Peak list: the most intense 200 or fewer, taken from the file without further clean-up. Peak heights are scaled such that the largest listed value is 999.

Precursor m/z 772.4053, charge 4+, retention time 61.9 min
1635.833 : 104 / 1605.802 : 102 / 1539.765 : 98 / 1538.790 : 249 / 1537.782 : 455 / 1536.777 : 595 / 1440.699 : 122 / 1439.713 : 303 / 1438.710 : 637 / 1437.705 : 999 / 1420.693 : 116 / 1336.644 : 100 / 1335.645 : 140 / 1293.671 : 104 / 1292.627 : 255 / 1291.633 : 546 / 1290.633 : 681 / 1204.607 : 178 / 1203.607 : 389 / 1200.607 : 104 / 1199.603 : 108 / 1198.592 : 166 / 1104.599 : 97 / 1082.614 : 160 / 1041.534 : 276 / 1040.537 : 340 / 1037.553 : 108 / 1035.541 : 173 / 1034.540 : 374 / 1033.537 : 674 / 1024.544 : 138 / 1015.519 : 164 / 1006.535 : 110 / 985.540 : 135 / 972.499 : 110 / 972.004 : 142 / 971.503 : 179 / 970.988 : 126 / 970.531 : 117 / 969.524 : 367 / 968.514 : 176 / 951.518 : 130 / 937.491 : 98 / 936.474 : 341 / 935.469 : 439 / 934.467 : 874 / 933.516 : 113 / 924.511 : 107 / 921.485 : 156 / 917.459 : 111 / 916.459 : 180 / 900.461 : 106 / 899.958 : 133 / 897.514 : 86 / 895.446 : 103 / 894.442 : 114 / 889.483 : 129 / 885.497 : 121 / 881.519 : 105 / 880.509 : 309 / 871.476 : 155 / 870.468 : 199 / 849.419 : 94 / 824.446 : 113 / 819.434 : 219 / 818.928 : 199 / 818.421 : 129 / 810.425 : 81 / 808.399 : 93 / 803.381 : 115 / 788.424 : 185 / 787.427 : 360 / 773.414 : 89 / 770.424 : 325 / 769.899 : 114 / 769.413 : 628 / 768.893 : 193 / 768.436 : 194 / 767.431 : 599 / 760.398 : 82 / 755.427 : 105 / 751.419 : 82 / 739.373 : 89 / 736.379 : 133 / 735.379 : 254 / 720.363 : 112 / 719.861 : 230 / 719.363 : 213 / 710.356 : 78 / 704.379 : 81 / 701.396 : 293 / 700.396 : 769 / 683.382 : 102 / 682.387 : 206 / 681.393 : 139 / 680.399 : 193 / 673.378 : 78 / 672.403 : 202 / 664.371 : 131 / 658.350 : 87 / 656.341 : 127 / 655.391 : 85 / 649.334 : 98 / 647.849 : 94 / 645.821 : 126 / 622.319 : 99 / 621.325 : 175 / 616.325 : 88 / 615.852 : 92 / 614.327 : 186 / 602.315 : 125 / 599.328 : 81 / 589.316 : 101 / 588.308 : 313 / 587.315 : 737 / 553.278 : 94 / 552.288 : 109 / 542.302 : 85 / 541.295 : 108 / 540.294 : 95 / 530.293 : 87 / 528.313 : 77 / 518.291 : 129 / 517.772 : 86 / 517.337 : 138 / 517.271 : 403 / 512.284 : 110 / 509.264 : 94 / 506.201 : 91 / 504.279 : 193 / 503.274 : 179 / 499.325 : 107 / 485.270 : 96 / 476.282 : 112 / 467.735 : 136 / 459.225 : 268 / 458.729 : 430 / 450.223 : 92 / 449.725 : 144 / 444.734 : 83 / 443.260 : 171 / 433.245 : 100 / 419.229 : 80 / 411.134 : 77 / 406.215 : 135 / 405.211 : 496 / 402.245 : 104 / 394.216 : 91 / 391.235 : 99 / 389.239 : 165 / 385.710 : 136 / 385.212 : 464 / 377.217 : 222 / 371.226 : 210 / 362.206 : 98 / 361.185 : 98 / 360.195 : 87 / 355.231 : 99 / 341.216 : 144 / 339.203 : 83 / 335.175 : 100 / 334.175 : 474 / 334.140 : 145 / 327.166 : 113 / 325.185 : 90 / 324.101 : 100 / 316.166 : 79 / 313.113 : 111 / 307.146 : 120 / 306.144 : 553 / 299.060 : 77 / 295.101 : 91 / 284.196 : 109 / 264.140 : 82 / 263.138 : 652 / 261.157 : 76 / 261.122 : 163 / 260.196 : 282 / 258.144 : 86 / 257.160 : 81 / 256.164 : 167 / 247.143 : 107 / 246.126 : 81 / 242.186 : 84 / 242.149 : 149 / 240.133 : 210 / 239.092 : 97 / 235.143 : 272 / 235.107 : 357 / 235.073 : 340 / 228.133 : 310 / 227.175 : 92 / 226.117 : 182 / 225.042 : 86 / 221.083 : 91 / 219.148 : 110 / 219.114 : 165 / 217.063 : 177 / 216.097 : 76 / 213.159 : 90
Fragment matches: y2 +LK (260.20), y3 +E (389.24), y4 +K (517.34), y5 +Y (680.40), y6 +S (767.43), y7 +I (880.51), y8 +C[+57.0215] (1040.54), y9 +Y (1203.61), y9 2+ (602.32), y10 +S (1290.63), y10 2+ (645.82), y11 +F (1437.71), y11 2+ (719.36), y12 +V (1536.78), y12 2+ (768.89), y13 +V (1635.83), y13 2+ (818.42), y14 2+ +Y (899.96), y16 2+ +AA (970.99), b4 (443.26), b5 +S (530.29), b6 +G (587.32), b7 +I (700.40), b8 +S (787.43), b8 2+ (394.22), b9 +M[+15.9949] (934.47), b9 2+ (467.74), b10 +V (1033.54), b10 2+ (517.27), y2-H2O (242.19), y3-H2O (371.23), y4-H2O (499.33), y11-NH3 (1420.69), y11-H2O 2+ (710.36), b2-NH3 (226.12), b5-H2O (512.28), b7-H2O (682.39), b7-NH3 (683.38), b8-H2O (769.41), b8-H2O 2+ (385.21), b9-CH4SO (870.47), b9-H2O (916.46), b9-H2O 2+ (458.73), b10-H2O (1015.52), b11-CH4SO (1082.61), a7 (672.40), VL internal (213.16), SM[+15.9949]-H2O internal (217.06), VF-CO internal (219.15), SM[+15.9949] internal (235.07), AY internal (235.11), YV-CO internal (235.14), KE-H2O internal (240.13), VF internal (247.14), LAA internal (256.16), KE internal (258.14), YV internal (263.14), VLA internal (284.20), AAY internal (306.14), YC[+57.0215] internal (324.10), SM[+15.9949]V internal (334.14), AYV internal (334.18), VLAA internal (355.23), M[+15.9949]VL internal (360.20), YVV internal (362.21), AAYV internal (405.21), SYC[+57.0215] internal (411.13), LAAY internal (419.23), AYVV internal (433.25), YV internal 13C (264.14), AAY internal 13C (307.15), AYV internal 13C (335.18), b8-H2O 2+ 13C (385.71), AAYV internal 13C (406.22), b10 2+ 13C (517.77), b7 13C (701.40), y11 2+ 13C (719.86), y11 2+ 13C2 (720.36), y6 13C (768.44), b8 13C (788.42), y13 2+ 13C (818.93), y13 2+ 13C2 (819.43), b9-CH4SO 13C (871.48), y7 13C (881.52), y14 2+ 13C (900.46), b9-H2O 13C (917.46), b9 13C (935.47), b9 13C2 (936.47), b10 13C (1034.54), b10 13C2 (1035.54), y8 13C (1041.53), y9 13C (1204.61), y10 13C (1291.63), y10 13C2 (1292.63), y11 13C (1438.71), y11 13C2 (1439.71), y12 13C (1537.78), y12 13C2 (1538.79)
Candidate: [+57.0215]-KGSISGISM[+15.9949]VLAAYVVFSYC[+57.0215]ISYKELK
Confidence in the match: moderate
Measured neutral mass: 3085.592 Da

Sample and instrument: Sample conditions: genotype: wild type. The protease here was trypsin. Fragmentation method: HCD.